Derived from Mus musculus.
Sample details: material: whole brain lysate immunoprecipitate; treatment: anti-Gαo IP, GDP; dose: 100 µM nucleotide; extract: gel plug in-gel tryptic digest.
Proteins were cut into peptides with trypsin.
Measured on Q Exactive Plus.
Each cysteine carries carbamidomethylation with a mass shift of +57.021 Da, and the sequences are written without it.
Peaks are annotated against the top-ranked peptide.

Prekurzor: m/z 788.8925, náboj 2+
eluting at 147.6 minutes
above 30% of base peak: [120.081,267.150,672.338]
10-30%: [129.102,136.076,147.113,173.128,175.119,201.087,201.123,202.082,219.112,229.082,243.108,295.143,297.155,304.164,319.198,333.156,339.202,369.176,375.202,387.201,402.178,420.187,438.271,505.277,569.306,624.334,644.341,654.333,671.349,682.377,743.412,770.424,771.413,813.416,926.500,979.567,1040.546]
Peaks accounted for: {"y1": 147.113, "y3": 319.198, "y6": 682.377, "y7": 813.416, "y8": 926.500, "y9": 1040.546, "b2": 295.143, "y1-H2O": 129.102, "y2-NH3": 201.123, "a2": 267.150, "imm(F)": 120.081, "imm(Y)": 136.076}
Proposed sequence: FFNQNIMSYITAK
Probability: 0.99
Mods: none | Calculated monoisotopic mass: 1575.7755 Da | Intensity explained: 40% | Cleavages seen: 7 of 12 | Source protein: Striatin-interacting protein 1 (Strip1, Q8C079) | Location: 616-628 | Protein's organism: Mus musculus | Measured neutral mass: 1575.770 Da | Stretches of unproven order: N3-Q4, S8-I10, T11-A12